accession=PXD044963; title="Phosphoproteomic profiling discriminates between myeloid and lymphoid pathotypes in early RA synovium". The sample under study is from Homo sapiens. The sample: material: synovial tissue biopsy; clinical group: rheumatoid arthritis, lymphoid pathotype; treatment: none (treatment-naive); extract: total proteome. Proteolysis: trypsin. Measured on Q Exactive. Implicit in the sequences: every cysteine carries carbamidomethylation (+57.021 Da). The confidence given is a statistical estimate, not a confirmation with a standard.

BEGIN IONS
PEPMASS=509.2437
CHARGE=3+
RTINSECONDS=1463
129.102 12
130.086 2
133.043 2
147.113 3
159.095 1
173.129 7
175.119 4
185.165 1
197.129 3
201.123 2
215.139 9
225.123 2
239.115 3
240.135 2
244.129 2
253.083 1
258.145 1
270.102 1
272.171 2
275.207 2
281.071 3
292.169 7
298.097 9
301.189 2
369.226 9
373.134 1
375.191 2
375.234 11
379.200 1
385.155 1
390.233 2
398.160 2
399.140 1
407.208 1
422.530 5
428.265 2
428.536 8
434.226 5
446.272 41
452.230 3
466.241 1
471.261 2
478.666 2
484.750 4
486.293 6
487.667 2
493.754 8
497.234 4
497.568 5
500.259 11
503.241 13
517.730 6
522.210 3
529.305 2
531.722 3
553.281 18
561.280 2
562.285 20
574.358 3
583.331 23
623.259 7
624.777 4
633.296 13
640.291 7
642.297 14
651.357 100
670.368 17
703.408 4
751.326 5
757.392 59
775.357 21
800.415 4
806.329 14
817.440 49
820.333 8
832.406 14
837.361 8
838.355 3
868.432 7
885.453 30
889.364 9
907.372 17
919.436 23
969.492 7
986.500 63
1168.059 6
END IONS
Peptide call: ELCHTQSSHASLR
Confidence: very strong
Alternatives: none
Mods: only the fixed ones | Molecular formula: C61H100N22O22S | Theoretical neutral mass: 1524.7103 Da | Bond coverage: 10 of 12 | Source protein: Ribosome-binding protein 1 (RRBP1, Q9P2E9) | Location: 890-902 | Neutral mass: 1524.709 Da | Order taken from the database: E1-L2, S11-L12
Matched peaks: 986.50 -> y9, 757.39 -> y7, 446.27 -> y4, 885.45 -> y8, 583.33 -> y5, 562.29 -> y10 2+, 553.28 -> y10-H2O 2+, 670.37 -> y6, 642.30 -> y11 2+, 503.24 -> parent-H2O 3+, 633.30 -> y11-H2O 2+, 375.23 -> y3, 215.14 -> a2, 298.10 -> int. CH, 428.54 -> y11 3+, 493.75 -> y9 2+, 623.26 -> b5-H2O, 292.17 -> y5 2+, 868.43 -> y8-NH3, 173.13 -> int. SL-CO, 434.23 -> y8-H2O 2+, 751.33 -> b6-H2O, 175.12 -> y1, 484.75 -> y9-H2O 2+, 838.36 -> b7-H2O, 522.21 -> b4-H2O, 239.12 -> int. HT, 531.72 -> b9-H2O 2+, 133.04 -> immonium C(cam), 201.12 -> int. SL, 375.19 -> y10 3+, 428.27 -> y4-H2O, 225.12 -> b2-H2O, 385.16 -> b3-H2O, 379.20 -> y7 2+, 270.10 -> int. CH-CO